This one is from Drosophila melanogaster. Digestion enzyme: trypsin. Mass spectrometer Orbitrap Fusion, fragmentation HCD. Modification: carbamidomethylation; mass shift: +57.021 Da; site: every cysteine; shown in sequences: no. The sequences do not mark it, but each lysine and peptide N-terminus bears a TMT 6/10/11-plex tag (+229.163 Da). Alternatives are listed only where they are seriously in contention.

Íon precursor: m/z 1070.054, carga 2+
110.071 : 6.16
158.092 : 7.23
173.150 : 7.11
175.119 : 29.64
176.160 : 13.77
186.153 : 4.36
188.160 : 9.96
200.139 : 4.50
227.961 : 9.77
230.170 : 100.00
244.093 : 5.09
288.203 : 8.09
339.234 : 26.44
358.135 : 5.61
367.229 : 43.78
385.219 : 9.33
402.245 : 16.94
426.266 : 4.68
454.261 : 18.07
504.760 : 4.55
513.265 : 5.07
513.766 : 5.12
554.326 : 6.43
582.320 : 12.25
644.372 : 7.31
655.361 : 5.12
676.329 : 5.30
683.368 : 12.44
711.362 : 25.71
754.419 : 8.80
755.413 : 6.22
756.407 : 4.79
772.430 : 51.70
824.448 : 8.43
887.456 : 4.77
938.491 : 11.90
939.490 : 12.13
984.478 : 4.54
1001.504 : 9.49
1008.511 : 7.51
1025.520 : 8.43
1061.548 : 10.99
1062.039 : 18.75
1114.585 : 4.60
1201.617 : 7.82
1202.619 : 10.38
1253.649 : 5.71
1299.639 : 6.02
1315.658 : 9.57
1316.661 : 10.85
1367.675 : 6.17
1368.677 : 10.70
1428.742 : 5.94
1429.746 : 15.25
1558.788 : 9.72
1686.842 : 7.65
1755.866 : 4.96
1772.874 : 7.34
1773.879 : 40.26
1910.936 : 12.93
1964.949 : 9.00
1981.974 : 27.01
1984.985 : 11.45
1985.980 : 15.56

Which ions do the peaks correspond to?
230.17 is whole tag | 772.43 is y6 | 367.23 is b1 | 175.12 is y1 | 339.23 is a1 | 711.36 is b4 | 454.26 is b2 | 402.25 is y3 | 683.37 is a4 | 582.32 is b3 | 939.49 is b6 M+1 | 938.49 is b6 | 1061.55 is parent-NH3++ | 1316.66 is y11 M+1 | 1202.62 is y10 M+1 | 1315.66 is y11 | 1001.50 is y8 | 385.22 is y3-NH3 | 754.42 is y6-H2O | 824.45 is b5 | 1025.52 is b7 | 288.20 is y2 | 1201.62 is y10 | 1772.87 is y15 | 644.37 is y5 | 158.09 is y1-NH3 | 554.33 is a3 | 1367.68 is b10 | 110.07 is immonium H | 1428.74 is y12 | 358.14 is internal NDQ | 244.09 is internal DQ | 887.46 is y7 | 426.27 is a2 | 1114.59 is y9 | 984.48 is y8-NH3

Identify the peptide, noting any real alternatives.
HSQELNSINDQLENLR
Conf.: 99%

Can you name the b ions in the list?
b1, b2, b3, b4, b5, b6, b7 and b10.

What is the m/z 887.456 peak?
Identity of m/z 887.456: y7 - the last 7 residues (DQLENLR), charge 1+.

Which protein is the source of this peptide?
Myosin heavy chain, non-muscle (zip, Q99323), residues 1285 to 1300; number of other genes with the same peptide: 1.

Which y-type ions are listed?
y1, y2, y3, y5, y6, y7, y8, y9, y10, y11, y12 and y15.